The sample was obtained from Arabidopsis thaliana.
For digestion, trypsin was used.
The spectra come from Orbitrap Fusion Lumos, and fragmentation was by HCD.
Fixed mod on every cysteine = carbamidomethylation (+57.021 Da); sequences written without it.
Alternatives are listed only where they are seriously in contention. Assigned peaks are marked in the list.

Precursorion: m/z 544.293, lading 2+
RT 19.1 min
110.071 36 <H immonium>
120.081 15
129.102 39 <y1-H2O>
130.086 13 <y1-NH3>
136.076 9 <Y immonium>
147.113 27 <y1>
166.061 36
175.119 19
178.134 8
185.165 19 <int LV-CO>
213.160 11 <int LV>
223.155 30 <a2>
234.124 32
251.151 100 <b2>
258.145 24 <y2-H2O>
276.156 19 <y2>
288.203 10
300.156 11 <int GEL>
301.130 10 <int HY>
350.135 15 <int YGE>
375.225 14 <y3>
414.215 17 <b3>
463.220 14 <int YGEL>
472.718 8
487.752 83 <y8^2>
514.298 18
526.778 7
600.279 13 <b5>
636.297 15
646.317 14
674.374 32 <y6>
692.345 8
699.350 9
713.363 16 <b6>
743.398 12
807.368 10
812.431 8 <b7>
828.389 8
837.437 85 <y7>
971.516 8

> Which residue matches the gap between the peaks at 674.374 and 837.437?
They sit 163.063 apart, and that matches tyrosine (Y) (residue mass 163.063).

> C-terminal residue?
Lysine, symbol K.

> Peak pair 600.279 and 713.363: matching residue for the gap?
The residue mass of leucine or isoleucine (L/I) is 113.084, which matches the gap of 113.084.

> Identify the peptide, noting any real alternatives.
LHYGELVEK, 99%